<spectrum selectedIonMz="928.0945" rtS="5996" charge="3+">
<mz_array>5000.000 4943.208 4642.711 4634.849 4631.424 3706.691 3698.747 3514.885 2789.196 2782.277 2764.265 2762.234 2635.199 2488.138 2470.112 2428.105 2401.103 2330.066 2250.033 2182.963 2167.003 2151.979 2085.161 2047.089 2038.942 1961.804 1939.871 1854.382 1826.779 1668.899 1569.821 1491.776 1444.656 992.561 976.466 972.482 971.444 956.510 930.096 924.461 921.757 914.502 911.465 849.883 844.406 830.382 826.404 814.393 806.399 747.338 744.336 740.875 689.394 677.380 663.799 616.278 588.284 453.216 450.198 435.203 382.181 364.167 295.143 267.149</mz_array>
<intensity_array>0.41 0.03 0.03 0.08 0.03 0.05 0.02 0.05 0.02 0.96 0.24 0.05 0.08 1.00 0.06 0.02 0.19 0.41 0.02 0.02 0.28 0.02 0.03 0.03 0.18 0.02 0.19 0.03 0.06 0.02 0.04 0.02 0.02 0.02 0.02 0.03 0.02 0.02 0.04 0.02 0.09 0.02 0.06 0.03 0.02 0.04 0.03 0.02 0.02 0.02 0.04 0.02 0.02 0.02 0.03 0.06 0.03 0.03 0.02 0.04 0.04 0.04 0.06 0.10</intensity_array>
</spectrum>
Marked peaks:
* 2488.138 = y20
* 2782.277 = parent
* 2330.066 = y18
* 2167.003 = y17
* 2401.103 = y19
* 2038.942 = y16
* 267.149 = a2
* 2635.199 = y21
* 295.143 = b2
* 616.278 = b5
* 2470.112 = y20-H2O
* 744.336 = b6
* 382.181 = b3
* 435.203 = b4-H2O
* 364.167 = b3-H2O
* 453.216 = b4
* 663.799 = y10++
Rank 1: FFSAYQILDELEEEFTKWC[Carbamidomethyl]QAK 90%
Modified residues: carbamidomethylation on C19; Molecular formula: C129H184N28O39S; Calculated mass: 2781.2996 Da; Precursor mass error: -13.6 ppm; Matched intensity: 62%; Bond coverage: 7 of 21; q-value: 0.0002; Source protein: TROVE domain-containing protein (EDS130_LOCUS13236, A0A814EEV4)

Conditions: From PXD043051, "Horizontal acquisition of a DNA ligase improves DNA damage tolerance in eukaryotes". Sample source (organism): Adineta vaga. Sample details: material: whole animal soluble protein extract. Proteins were subjected to digestion with trypsin. The peptides were measured on timsTOF Pro.